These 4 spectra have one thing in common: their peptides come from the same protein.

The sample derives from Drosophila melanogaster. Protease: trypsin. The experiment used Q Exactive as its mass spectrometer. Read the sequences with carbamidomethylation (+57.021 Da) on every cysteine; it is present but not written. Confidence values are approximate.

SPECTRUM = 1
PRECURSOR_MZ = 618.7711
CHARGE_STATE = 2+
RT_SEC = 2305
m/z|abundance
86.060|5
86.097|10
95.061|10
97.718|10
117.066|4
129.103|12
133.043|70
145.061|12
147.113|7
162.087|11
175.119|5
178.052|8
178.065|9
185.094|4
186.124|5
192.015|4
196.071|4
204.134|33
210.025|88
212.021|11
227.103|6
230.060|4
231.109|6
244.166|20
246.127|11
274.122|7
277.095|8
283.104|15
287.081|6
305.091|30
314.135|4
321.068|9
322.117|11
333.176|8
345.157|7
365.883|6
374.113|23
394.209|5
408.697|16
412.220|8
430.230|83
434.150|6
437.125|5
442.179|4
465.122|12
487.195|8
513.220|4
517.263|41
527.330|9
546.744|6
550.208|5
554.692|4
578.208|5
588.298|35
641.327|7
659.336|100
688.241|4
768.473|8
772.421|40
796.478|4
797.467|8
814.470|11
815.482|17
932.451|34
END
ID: SGCCIAASPEGK 99%
Identified fragments: 147.113 -> y1, 204.134 -> y2, 333.176 -> y3, 430.230 -> y4, 517.263 -> y5, 588.298 -> y6, 659.336 -> y7, 772.421 -> y8, 932.451 -> y9, 546.744 -> y10^2+, 145.061 -> b2, 305.091 -> b3, 465.122 -> b4, 578.208 -> b5, 129.103 -> y1-H2O, 186.124 -> y2-H2O, 412.220 -> y4-H2O, 641.327 -> y7-H2O, 287.081 -> b3-H2O, 117.066 -> a2, 277.095 -> a3, 437.125 -> a4, 550.208 -> a5, 185.094 -> SP internal, 227.103 -> PE internal, 246.127 -> CI-CO internal, 274.122 -> CI internal, 314.135 -> SPE internal, 321.068 -> CC internal, 345.157 -> CIA internal, 434.150 -> CCI internal, 86.097 -> immonium L/I, 133.043 -> immonium C(cam)

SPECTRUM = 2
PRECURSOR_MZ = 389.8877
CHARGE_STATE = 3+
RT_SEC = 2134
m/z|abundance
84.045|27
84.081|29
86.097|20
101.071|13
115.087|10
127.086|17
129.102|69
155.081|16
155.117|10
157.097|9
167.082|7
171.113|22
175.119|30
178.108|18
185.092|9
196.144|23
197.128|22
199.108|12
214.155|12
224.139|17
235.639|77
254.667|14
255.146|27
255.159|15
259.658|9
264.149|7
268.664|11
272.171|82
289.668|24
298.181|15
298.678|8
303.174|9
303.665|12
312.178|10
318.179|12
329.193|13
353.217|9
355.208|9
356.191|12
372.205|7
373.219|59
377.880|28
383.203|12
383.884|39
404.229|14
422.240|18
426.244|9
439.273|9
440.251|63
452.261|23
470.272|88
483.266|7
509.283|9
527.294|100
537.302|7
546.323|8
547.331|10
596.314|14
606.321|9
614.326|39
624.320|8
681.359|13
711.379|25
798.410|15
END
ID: QLKSPSGPTPR 99%
Identified fragments: 175.119 -> y1, 272.171 -> y2, 373.219 -> y3, 470.272 -> y4, 235.639 -> y4^2+, 527.294 -> y5, 264.149 -> y5^2+, 614.326 -> y6, 711.379 -> y7, 356.191 -> y7^2+, 798.410 -> y8, 255.146 -> y2-NH3, 355.208 -> y3-H2O, 178.108 -> y3-H2O^2+, 452.261 -> y4-H2O, 509.283 -> y5-H2O, 596.314 -> y6-H2O, 224.139 -> b2-H2O, 353.217 -> b3-NH3, 440.251 -> b4-NH3, 537.302 -> b5-NH3, 268.664 -> b5-H2O^2+, 312.178 -> b6-H2O^2+, 681.359 -> b7-NH3, 101.071 -> a1, 214.155 -> a2, 383.884 -> precursor-H2O^3+, 127.086 -> GP-CO internal, 155.081 -> GP internal, 157.097 -> SP-CO internal, 167.082 -> SP-H2O internal, 171.113 -> PT-CO internal, 185.092 -> SP internal, 199.108 -> PT internal, 84.045 -> immonium Q-NH3, 84.081 -> immonium K-NH3, 86.097 -> immonium L/I

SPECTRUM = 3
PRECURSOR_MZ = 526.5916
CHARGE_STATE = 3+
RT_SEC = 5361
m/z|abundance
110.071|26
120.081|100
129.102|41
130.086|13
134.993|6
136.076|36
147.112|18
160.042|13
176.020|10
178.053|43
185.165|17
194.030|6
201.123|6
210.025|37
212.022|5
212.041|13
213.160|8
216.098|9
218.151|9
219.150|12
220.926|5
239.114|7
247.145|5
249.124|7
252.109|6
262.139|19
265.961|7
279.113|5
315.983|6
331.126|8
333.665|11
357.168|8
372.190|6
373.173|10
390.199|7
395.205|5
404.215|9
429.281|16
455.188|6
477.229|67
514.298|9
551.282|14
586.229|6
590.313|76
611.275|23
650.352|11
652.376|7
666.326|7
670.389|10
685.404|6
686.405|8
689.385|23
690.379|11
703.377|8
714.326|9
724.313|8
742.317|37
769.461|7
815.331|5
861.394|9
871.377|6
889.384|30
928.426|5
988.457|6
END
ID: GVTHTDMFVLSQDK 99%
Identified fragments: 147.112 -> y1, 262.139 -> y2, 390.199 -> y3, 477.229 -> y4, 239.114 -> y4^2+, 590.313 -> y5, 689.385 -> y6, 395.205 -> b4, 611.275 -> b6, 742.317 -> b7, 889.384 -> b8, 988.457 -> b9, 551.282 -> b10^2+, 130.086 -> y1-NH3, 372.190 -> y3-H2O, 373.173 -> y3-NH3, 724.313 -> b7-H2O, 871.377 -> b8-H2O, 129.102 -> a2, 714.326 -> a7, 861.394 -> a8, 185.165 -> VL-CO internal, 201.123 -> VT internal, 213.160 -> VL internal, 216.098 -> SQ internal, 219.150 -> FV-CO internal, 247.145 -> FV internal, 331.126 -> SQD internal, 455.188 -> THTD internal, 110.071 -> immonium H, 120.081 -> immonium F

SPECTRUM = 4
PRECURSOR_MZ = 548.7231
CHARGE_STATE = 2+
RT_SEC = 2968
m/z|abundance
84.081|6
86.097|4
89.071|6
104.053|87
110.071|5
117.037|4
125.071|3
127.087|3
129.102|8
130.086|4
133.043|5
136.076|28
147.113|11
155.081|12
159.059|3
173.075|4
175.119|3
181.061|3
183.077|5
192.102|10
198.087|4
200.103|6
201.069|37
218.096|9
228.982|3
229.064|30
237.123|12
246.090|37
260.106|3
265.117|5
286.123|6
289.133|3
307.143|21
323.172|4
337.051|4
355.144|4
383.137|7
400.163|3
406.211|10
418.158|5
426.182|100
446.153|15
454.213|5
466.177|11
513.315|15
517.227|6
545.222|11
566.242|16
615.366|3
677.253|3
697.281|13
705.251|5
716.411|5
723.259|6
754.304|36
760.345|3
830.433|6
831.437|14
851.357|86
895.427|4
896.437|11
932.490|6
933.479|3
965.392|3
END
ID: MNPGMCVCK 99%
Identified fragments: 147.113 -> y1, 307.143 -> y2, 406.211 -> y3, 566.242 -> y4, 697.281 -> y5, 754.304 -> y6, 851.357 -> y7, 426.182 -> y7^2+, 965.392 -> y8, 246.090 -> b2, 400.163 -> b4, 129.102 -> y1-H2O, 130.086 -> y1-NH3, 289.133 -> y2-H2O, 229.064 -> b2-NH3, 383.137 -> b4-NH3, 218.096 -> a2, 127.087 -> PG-CO internal, 155.081 -> PG internal, 260.106 -> CV internal, 286.123 -> PGM internal, 446.153 -> PGMC internal, 545.222 -> PGMCV internal, 705.251 -> PGMCVC internal, 84.081 -> immonium K-NH3, 104.053 -> immonium M, 133.043 -> immonium C(cam)

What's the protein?
LD47970p (anon-WO0172774.58, Q9VTZ7).

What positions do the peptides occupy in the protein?
QLKSPSGPTPR (114-124), SGCCIAASPEGK (238-249), GVTHTDMFVLSQDK (268-281), MNPGMCVCK (427-435).

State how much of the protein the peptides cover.
Coverage by residue: 46 of 509 (9%).